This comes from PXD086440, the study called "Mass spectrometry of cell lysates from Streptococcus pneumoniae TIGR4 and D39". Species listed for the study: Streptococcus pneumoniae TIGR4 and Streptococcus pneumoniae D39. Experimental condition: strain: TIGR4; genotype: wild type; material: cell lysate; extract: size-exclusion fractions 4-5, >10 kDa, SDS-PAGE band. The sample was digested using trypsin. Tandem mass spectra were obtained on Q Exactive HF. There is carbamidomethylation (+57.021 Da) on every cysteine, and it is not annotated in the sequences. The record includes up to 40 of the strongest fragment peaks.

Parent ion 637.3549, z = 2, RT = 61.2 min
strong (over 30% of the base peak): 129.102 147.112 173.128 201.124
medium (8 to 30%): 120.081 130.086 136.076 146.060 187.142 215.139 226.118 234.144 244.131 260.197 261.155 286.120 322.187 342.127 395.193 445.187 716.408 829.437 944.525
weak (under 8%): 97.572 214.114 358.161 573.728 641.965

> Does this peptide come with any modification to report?
No, there is none to report.

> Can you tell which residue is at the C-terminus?
The residue is lysine (K).

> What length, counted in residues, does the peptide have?
Residues: 11.

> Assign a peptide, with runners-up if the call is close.
SLEDIKDIVNK (0.99)

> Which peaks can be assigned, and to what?
129.102 y1-H2O | 173.128 a2 | 147.112 y1 | 201.124 b2 | 261.155 y2 | 130.086 y1-NH3 | 445.187 b4 | 944.525 y8 | 244.131 y2-NH3 | 358.161 int LED

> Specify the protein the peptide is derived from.
Zinc metalloprotease ZmpB (zmpB, Q9L7Q2, Streptococcus pneumoniae), residues 1443 to 1453.